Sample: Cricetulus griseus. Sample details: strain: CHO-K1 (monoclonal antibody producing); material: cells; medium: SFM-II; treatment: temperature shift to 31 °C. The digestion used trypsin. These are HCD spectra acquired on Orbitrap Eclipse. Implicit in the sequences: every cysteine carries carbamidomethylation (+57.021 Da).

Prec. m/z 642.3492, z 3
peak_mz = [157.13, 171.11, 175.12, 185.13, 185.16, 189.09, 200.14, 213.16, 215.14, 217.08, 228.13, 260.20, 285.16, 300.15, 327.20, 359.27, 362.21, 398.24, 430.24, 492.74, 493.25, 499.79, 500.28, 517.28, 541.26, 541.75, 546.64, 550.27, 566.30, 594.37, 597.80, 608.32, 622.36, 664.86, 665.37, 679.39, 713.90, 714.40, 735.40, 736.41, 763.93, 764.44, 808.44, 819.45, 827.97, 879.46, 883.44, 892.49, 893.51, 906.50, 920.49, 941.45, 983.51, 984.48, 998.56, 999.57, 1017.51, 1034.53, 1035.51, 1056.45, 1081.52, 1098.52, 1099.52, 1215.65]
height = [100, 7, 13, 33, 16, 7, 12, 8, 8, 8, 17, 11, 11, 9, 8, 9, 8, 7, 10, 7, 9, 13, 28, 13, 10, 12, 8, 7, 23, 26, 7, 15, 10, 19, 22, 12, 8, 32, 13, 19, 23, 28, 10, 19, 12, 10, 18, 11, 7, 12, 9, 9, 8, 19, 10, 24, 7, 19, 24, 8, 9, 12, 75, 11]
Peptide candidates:
1. RPLVQPGSGPGAELPFFR	90%
Mods: none; Formula: C89H137N25O23; Calculated monoisotopic mass: 1924.0319 Da; Share of listed intensity explained: 12%; Bond coverage: 7 of 17; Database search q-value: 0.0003; Residues the ladder does not order: R1-Q5, P6-G9, P10-G11, P15-F17
Labelled peaks: 175.12 y(1) | 517.28 y(9)++ | 566.30 y(4) | 594.37 b(5) | 679.39 y(5) | 808.44 y(6) | 879.46 y(7) | 892.49 b(9)